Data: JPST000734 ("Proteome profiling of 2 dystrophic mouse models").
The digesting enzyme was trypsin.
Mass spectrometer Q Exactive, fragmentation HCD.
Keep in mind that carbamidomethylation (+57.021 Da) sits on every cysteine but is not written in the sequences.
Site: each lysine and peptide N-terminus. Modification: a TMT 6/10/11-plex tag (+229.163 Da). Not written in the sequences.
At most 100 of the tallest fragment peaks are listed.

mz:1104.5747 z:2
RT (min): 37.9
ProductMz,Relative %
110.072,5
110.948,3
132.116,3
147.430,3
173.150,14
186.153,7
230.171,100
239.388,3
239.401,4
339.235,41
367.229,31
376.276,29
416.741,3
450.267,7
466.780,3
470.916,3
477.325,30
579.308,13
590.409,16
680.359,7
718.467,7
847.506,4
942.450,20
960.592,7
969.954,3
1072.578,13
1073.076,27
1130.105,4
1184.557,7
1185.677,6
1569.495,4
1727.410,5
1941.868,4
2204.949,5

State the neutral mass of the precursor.
The m/z less the proton mass (1.00728), all multiplied by 2, is 2207.135 Da.

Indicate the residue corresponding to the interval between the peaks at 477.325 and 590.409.
Difference 113.084, in line with leucine or isoleucine (L/I) (residue mass 113.084).

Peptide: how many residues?
14 residues long.

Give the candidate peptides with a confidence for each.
{"HM(+15.99)ETFDQNIEQITK": "confident, 99%"}

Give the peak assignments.
110.072,imm. H
230.171,cleaved tag
339.235,a1+
367.229,b1+
376.276,y1+
450.267,b2-CH4SO+
477.325,y2+
579.308,b3-CH4SO+
590.409,y3+
680.359,b4-CH4SO+
718.467,y4+
847.506,y5+
942.450,b6-CH4SO+
960.592,y6+
1072.578,parent-CH4SO++
1073.076,parent-CH4SO++ M+1
1184.557,b8-CH4SO+
1185.677,y8-NH3+